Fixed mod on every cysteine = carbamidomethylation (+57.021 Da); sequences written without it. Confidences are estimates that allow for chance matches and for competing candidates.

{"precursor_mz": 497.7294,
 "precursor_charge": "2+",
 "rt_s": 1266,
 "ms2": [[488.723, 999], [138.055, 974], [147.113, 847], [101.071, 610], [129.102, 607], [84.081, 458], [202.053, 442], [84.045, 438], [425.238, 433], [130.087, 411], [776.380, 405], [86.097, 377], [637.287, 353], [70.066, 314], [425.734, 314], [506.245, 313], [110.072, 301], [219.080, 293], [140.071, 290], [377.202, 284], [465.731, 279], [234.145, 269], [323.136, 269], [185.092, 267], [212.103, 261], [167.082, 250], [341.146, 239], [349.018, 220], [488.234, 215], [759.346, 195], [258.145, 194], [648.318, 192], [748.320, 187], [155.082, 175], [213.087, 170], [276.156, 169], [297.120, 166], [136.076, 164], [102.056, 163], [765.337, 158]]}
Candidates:
1) QTQMETEK, firm, 99%
Mods: none
Chemical formula: C39H67N11O17S
Calculated mass: 993.4437 Da
Bonds covered: 6 of 7
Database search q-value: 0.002
Protein's organism: Mus musculus
Observed mass: 993.444 Da
Fragment annotation: y1+ = 147.11; y2+ = 276.16; y3+ = 377.20; y4+ = 506.25; y5+ = 637.29; y6+ = 765.34; y1-H2O+ = 129.10; y1-NH3+ = 130.09; y2-H2O+ = 258.15; y4-H2O+ = 488.23; y6-NH3+ = 748.32; b2-H2O+ = 212.10; b2-NH3+ = 213.09; b3-NH3+ = 341.15; a1+ = 101.07; precursor-H2O++ = 488.72; imm. E-H2O = 84.05; imm. K-NH3 = 84.08; imm. E = 102.06

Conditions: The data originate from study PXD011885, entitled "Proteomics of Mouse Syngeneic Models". The sample was sourced from Mus musculus. Conditions of this sample: strain: MC38; tumor type: colorectal cancer; extract: membrane-enriched fraction. The proteins underwent trypsin digestion. The peptide ions were fragmented by HCD; the mass spectrometer was Q Exactive.